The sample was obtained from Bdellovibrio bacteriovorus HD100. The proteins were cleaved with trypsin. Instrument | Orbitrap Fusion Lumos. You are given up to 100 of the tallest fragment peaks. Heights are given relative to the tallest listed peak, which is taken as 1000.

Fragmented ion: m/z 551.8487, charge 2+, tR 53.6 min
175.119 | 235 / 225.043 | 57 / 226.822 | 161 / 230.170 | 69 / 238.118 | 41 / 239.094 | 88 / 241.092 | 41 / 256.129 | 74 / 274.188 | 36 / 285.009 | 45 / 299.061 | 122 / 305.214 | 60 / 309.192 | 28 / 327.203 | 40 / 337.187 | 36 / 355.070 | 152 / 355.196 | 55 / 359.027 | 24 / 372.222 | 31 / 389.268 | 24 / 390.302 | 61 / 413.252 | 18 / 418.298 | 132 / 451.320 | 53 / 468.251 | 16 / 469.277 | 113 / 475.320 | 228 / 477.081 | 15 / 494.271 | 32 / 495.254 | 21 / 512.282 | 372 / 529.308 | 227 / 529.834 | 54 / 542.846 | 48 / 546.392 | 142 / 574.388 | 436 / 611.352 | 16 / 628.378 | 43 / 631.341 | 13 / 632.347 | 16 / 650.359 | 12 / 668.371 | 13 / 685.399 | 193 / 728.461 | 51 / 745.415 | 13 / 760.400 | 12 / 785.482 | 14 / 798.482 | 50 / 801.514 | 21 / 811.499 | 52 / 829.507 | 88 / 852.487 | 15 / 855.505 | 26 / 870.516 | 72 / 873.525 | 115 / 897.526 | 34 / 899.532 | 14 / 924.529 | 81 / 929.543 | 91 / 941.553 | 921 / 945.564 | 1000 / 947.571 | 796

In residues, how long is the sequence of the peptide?
Length: 8 residues.

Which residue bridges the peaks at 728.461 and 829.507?
With a residue mass of 101.048, threonine (T) matches the gap of 101.046.

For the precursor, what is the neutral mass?
A neutral mass of 1101.683 Da follows from (m/z − 1.00728) × 2.

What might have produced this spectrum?
  (tmtpro)-LGVPGTVR | 0.99

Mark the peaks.
175.119 is y1 | 274.188 is y2 | 529.308 is y5 | 628.378 is y6 | 685.399 is y7 | 418.298 is b1 | 475.320 is b2 | 574.388 is b3 | 728.461 is b5 | 829.507 is b6 | 512.282 is y5-NH3 | 611.352 is y6-NH3 | 668.371 is y7-NH3 | 811.499 is b6-H2O | 390.302 is a1 | 546.392 is a3 | 801.514 is a6 | 542.846 is precursor-H2O++ | 238.118 is internal PGT-H2O | 256.129 is internal PGT | 355.196 is internal VPGT | 305.214 is intact tag

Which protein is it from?
Cysteine desulfurase (csdB, Q6MRA3), residues 375 to 382.

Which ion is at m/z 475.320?
The identity of the m/z 475.320 peak is b2: the first 2 residues (LG), charge 1+.

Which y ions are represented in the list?
y1, y2, y5, y6 and y7.

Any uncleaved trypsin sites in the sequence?
It has none.